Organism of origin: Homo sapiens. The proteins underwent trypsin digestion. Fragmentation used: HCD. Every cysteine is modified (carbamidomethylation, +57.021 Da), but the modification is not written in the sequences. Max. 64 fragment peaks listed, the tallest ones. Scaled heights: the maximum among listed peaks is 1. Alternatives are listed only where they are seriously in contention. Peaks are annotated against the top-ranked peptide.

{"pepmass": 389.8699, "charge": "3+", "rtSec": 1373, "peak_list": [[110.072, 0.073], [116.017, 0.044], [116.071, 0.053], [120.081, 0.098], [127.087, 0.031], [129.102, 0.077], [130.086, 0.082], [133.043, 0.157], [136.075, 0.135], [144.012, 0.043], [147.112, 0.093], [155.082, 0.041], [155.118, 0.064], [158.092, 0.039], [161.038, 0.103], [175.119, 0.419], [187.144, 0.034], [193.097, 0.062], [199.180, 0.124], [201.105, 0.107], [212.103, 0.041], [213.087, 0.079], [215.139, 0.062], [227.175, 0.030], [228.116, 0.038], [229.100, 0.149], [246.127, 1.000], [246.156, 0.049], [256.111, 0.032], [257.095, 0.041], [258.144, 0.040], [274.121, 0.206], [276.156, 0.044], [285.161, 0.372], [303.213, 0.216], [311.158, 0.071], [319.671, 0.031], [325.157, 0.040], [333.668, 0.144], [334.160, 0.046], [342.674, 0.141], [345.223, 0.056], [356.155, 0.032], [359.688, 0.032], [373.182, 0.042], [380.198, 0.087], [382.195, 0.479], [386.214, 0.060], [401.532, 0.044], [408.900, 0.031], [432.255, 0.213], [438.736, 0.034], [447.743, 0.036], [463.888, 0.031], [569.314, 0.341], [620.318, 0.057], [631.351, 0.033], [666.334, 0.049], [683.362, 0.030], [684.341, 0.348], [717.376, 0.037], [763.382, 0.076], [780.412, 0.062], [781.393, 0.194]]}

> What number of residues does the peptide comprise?
9 residues in total.

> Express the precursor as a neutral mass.
1166.588 Da, which is the difference m/z − 1.00728 multiplied by 3.

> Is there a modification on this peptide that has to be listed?
Yes. The peptide carries the following: deamidation on N5.

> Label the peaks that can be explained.
* 175.119 = y1
* 303.213 = y2
* 432.255 = y3
* 569.314 = y4
* 285.161 = y4++
* 684.341 = y5
* 342.674 = y5++
* 781.393 = y6
* 447.743 = y7++
* 274.121 = b2
* 158.092 = y1-NH3
* 276.156 = y4-H2O++
* 666.334 = y5-H2O
* 333.668 = y5-H2O++
* 334.160 = y5-NH3++
* 763.382 = y6-H2O
* 382.195 = y6-H2O++
* 438.736 = y7-H2O++
* 256.111 = b2-H2O
* 133.043 = a1
* 246.127 = a2
* 199.180 = int(II-CO)
* 213.087 = int(PN(+0.98))
* 227.175 = int(II)
* 258.144 = int(EK)
* 110.072 = immonium H

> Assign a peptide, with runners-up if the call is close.
CIIPN(+0.98)HEKR
Posterior probability: 0.99

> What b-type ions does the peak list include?
b2.

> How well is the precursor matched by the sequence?
The m/z should be 389.8695 in theory, so the error is +1.1 ppm.